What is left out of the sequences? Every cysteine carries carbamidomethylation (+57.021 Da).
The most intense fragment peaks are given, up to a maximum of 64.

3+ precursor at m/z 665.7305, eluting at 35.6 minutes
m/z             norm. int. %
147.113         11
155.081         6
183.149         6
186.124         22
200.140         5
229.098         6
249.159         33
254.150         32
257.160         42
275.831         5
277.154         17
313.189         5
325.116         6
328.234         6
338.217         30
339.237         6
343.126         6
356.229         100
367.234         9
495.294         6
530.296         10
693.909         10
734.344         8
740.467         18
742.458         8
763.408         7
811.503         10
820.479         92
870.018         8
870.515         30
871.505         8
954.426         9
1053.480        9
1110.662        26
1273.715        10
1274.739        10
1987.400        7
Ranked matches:
1) AGKVPGVLYGGGKAPVNIAVK - good
Formula: C92H155N25O24 | Theoretical neutral mass: 1994.1677 Da | Matched intensity: 79% | Protein: Large ribosomal subunit protein bL25 (rplY, B8GZU9) | Position in protein: 25-45 | Taxon: Caulobacter vibrioides | Measured neutral mass: 1994.170 Da | Order not fixed by the main ion series: A1-K3, P5-V7, G10-K13, P15-V20
Matched peaks: 147.11 = y1, 740.47 = y7, 811.50 = y8, 1110.66 = y12, 1273.72 = y13, 693.91 = y14++, 820.48 = y17++, 870.02 = y18++, 257.16 = b3, 356.23 = b4, 338.22 = b4-H2O, 328.23 = a4, 155.08 = int. PG, 186.12 = int. GK, 200.14 = int. KA, 249.16 = int. LY-CO, 254.15 = int. VPG, 277.15 = int. LY, 367.23 = int. PGVL, 495.29 = int. PVNIA, 530.30 = int. PGVLY

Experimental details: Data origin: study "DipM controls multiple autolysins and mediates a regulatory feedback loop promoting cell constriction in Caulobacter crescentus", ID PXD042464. Sample from Caulobacter vibrioides. Recorded for this sample: strain: NA1000 derivative; material: cells; extract: anti-FLAG co-immunoprecipitation after formaldehyde crosslinking. The protease here was trypsin. Fragmentation was carried out by HCD, with Q Exactive Plus as the instrument.